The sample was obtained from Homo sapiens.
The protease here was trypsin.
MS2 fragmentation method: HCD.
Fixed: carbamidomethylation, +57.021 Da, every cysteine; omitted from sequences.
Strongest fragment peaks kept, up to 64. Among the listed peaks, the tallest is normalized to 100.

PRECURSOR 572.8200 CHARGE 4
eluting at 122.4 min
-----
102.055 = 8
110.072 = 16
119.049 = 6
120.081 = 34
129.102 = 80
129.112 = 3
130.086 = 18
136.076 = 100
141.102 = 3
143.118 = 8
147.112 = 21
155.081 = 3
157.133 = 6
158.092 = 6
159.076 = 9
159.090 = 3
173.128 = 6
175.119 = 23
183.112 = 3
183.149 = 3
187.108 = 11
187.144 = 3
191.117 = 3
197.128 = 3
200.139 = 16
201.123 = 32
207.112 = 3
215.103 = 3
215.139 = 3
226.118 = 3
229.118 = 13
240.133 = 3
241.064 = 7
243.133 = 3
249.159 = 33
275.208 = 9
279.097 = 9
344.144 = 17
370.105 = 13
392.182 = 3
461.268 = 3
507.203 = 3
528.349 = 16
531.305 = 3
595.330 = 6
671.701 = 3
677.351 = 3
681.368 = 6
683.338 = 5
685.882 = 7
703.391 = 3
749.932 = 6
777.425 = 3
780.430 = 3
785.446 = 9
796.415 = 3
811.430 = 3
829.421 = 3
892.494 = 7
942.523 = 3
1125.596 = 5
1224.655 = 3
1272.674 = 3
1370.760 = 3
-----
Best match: LYDIDVAKVN(deam)TLIRPDGEKK
Certainty: 0.90
Chemical formula: C102H170N26O33
Error: +3.7 ppm
Explained intensity: 52%
Cleavages seen: 9 of 19
Precursor neutral mass: 2287.251 Da
Order not fixed by the main ion series: L1-D3, D5-V6, V9-L12, I13-D16, G17-E18
Assignments:
102.06 → E immonium
129.10 → y1-H2O
129.11 → R immonium
130.09 → y1-NH3
136.08 → Y immonium
147.11 → y1
249.16 → a2
275.21 → y2
344.14 → int. DID
392.18 → b3
461.27 → y4
507.20 → int. YDID
595.33 → y16^3+
685.88 → y12^2+
749.93 → y13^2+
785.45 → y14^2+
811.43 → y7-H2O
892.49 → y16^2+
942.52 → y8
1370.76 → y12